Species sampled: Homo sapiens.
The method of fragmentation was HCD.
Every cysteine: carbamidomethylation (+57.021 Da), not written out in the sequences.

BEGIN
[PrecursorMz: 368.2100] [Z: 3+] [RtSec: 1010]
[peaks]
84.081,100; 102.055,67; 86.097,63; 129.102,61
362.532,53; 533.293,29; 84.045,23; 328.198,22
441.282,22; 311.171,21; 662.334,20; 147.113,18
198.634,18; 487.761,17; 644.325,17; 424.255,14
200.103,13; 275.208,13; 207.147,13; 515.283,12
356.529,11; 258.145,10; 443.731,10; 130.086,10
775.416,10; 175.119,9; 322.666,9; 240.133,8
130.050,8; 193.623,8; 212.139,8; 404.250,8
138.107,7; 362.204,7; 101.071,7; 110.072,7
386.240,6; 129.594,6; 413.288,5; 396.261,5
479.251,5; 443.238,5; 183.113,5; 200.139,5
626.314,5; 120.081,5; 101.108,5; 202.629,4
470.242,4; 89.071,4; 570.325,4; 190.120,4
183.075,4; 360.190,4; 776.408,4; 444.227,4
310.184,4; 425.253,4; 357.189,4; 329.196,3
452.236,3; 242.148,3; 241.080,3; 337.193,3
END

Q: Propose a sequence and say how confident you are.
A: KAQIEEEKK (prob. 99%)

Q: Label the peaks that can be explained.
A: [(84.081, "immonium K-NH3"), (102.055, "immonium E"), (86.097, "immonium L/I"), (129.102, "y1-H2O"), (362.532, "parent-NH3+++"), (533.293, "y4"), (84.045, "immonium E-H2O"), (328.198, "b3"), (441.282, "b4"), (311.171, "b3-NH3"), (662.334, "y5"), (147.113, "y1"), (487.761, "y8++"), (644.325, "y5-H2O"), (424.255, "b4-NH3"), (200.103, "int AQ"), (275.208, "y2"), (515.283, "y4-H2O"), (258.145, "y4-H2O++"), (443.731, "y7-NH3++"), (130.086, "y1-NH3"), (775.416, "y6"), (322.666, "y5-H2O++"), (193.623, "y3-H2O++"), (212.139, "b4-H2O++"), (404.250, "y3"), (138.107, "y2++"), (362.204, "parent-H2O+++"), (101.071, "immonium Q"), (386.240, "y3-H2O"), (129.594, "y2-NH3++"), (413.288, "a4"), (479.251, "y8-NH3++"), (443.238, "y7-H2O++"), (183.113, "b2-NH3"), (200.139, "b2"), (101.108, "a1"), (202.629, "y3++"), (470.242, "b8-NH3++"), (570.325, "b5"), (310.184, "b3-H2O"), (242.148, "int QI")]